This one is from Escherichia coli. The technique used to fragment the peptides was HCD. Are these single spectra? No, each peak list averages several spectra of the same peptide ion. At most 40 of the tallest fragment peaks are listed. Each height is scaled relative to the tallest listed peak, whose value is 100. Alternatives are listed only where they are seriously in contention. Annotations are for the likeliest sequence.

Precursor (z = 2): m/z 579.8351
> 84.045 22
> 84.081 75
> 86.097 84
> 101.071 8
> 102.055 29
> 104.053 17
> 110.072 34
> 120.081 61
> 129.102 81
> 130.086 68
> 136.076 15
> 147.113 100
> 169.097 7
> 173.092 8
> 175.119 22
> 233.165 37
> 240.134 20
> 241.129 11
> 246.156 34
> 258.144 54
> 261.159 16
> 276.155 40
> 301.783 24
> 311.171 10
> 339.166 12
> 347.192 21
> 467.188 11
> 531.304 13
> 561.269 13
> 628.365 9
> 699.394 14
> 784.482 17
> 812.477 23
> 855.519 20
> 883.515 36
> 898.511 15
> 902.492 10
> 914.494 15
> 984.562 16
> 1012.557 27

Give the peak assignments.
84.045 = imm. E-18, 84.081 = imm. K-17, 86.097 = imm. L/I, 102.055 = imm. E, 120.081 = imm. F, 129.102 = y1-18, 130.086 = y1-17, 147.113 = y1, 169.097 = internal PA, 233.165 = a2, 258.144 = y2-18, 261.159 = b2, 276.155 = y2, 347.192 = y3, 531.304 = b4, 699.394 = b6, 784.482 = a7, 812.477 = b7, 855.519 = a8, 883.515 = b8, 898.511 = y8, 984.562 = a9, 1012.557 = b9

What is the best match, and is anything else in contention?
FLNRPALAEK
ID confidence: 0.99
Also possible: none close

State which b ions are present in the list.
b2, b4, b6, b7, b8 and b9.